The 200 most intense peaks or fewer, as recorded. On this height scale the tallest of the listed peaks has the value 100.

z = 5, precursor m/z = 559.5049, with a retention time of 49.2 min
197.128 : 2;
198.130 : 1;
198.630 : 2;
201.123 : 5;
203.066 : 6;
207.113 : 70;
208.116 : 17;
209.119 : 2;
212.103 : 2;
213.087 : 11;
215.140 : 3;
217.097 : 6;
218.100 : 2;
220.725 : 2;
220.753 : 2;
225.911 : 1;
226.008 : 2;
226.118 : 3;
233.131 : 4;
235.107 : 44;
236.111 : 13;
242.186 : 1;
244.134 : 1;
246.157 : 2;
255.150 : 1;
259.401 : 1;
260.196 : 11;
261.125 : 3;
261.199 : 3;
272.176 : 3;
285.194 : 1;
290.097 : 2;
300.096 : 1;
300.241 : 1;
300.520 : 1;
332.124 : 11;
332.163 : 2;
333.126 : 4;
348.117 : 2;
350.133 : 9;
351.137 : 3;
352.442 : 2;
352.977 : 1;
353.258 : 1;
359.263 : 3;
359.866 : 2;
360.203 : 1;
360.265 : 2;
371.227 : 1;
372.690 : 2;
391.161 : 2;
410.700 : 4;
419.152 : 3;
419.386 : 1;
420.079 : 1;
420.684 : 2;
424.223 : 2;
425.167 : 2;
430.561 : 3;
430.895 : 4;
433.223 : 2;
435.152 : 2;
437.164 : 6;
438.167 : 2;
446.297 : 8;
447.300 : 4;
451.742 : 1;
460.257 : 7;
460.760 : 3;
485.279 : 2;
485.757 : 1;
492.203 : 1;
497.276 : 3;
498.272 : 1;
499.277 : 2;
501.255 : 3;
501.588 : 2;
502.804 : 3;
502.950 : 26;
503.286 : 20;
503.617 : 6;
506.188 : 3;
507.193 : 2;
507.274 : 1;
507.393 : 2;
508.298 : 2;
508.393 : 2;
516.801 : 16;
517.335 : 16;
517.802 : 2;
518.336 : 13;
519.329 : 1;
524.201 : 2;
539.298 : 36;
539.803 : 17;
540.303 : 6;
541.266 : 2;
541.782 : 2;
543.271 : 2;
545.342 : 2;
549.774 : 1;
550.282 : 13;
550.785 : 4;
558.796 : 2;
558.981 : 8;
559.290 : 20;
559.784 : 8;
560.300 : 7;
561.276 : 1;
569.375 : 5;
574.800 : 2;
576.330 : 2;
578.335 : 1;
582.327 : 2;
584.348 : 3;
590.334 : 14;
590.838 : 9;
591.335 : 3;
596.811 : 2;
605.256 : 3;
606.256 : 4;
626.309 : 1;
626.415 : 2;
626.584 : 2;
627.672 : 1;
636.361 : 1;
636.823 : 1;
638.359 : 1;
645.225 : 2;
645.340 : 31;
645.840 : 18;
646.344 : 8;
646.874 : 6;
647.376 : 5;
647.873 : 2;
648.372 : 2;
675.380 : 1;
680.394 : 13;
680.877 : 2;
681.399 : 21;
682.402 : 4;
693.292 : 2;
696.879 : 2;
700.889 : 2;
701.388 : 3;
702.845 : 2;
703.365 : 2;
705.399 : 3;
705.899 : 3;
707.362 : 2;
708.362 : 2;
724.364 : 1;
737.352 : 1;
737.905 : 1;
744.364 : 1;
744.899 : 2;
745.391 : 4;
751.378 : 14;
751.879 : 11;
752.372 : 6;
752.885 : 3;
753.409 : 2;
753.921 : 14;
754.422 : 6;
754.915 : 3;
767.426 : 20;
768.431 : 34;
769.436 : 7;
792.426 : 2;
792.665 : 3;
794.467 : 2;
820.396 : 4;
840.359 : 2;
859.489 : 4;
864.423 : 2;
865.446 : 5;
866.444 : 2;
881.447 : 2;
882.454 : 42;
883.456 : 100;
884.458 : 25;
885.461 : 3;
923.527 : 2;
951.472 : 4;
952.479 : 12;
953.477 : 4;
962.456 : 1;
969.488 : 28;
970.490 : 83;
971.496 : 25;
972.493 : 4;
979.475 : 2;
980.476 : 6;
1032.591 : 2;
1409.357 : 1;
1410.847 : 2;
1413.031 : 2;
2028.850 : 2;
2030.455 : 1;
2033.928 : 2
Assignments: y5 = 485.279; y11^2 = 539.298; y11^3 = 359.866; y12^2 +D = 596.811; y13^2 +P = 645.340; y13^3 = 430.561; y14^2 +D = 702.845; y15^2 +P = 751.378; y15^3 = 501.255; y17^2 +FL = 881.447; b9^2 = 460.257; b10 +L = 1032.591; b10^2 = 516.801; b11^2 +F = 590.334; b12^2 +L = 646.874; y13-NH3^2 = 636.823; b9-NH3^2 = 451.742; b12-NH3^2 = 638.359; a3 = 285.194; y11^3 iso1 = 360.203; y13^3 iso1 = 430.895; b9^2 iso1 = 460.760; y15^3 iso1 = 501.588; y11^2 iso1 = 539.803; y11^2 iso2 = 540.303; b11^2 iso1 = 590.838; b11^2 iso2 = 591.335; y13^2 iso1 = 645.840; y13^2 iso2 = 646.344; b12^2 iso1 = 647.376; b12^2 iso2 = 647.873; b12^2 iso3 = 648.372; y15^2 iso1 = 751.879
Ranking:
1. KSPRPAGPQLFLPDPDPQRGGPGPGVR | 0.90
Modifications: none; Chemical formula: C124H197N39O35; Theoretical neutral mass: 2792.4834 Da; Matched intensity: 18%; Protein: Protein PAXX (PAXX, Q9BUH6); Stretches of unproven order: K1-Q9, P17-P22, G23-R27
Another precursor seems to contribute: FSDSYASVIK (2+, m/z 558.78): b2 = 235.107; y2 = 260.196; b3 = 350.133; y3 = 359.263; b4 = 437.164; y4 = 446.297; y5 = 517.335; y6 = 680.394; y7 = 767.426; y8 = 882.454; y9 = 969.488

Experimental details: The sample comes from Homo sapiens. Recorded for this sample: strain: HEK293; material: cell lysate; extract: GFP-Trap affinity pull-down. Peptides were produced with trypsin as the protease. Spectra were recorded on Q Exactive HF-X using HCD fragmentation.